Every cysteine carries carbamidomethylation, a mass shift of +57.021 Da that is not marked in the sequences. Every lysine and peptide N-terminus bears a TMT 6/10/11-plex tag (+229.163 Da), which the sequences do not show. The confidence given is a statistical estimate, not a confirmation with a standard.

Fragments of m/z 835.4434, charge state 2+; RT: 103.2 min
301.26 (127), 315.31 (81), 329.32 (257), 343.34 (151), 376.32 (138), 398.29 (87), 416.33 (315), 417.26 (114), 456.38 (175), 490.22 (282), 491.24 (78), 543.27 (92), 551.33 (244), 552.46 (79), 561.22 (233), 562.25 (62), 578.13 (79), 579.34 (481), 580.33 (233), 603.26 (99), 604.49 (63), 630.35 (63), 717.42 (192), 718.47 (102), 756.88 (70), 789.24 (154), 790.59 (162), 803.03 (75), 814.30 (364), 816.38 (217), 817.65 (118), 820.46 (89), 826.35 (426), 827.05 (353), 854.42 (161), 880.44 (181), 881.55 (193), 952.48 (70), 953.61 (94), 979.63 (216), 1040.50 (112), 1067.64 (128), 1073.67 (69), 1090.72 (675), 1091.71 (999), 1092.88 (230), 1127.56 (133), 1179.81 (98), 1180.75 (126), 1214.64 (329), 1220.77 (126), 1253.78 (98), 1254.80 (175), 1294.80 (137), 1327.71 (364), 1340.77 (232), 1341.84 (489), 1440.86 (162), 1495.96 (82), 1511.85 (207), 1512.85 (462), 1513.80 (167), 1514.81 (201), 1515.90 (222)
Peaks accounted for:
* 854.42 = y7
* 1040.50 = y9 +GE
* 1127.56 = y10 +S
* 1214.64 = y11 +S
* 1327.71 = y12 +L
* 343.34 = b1 +L
* 456.38 = b2 +L
* 630.35 = b4 +SS
* 979.63 = b7 +GEY
* 1220.77 = b9 +IQ
* 1495.96 = b12 +MSG
* 301.26 = y3-H2O
* 315.31 = a1
* 826.35 = precursor-H2O(2+)
Assignment: LLSSGEYIQMSGR
Chance of being right: 0.99
Also possible: none close
Chemical formula: C69[13C]4H121N18[15N]O23S
Precursor mass error: +0.9 ppm
Share of listed intensity explained: 20%
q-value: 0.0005
Species: Paratrimastix pyriformis
Precursor neutral mass: 1668.872 Da
Order not fixed by the main ion series: G5-E6, I8-Q9, M10-G12

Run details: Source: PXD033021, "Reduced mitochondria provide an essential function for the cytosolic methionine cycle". The sample was prepared from Paratrimastix pyriformis. Recorded for this sample: material: cells; tmt channels: differential centrifugation subcellular fractions (LOPIT). The peptides come from proteins digested with trypsin. For these measurements the instrument was Orbitrap Fusion and fragmentation was done by CID. Fragment tolerance: 0.5 m/z.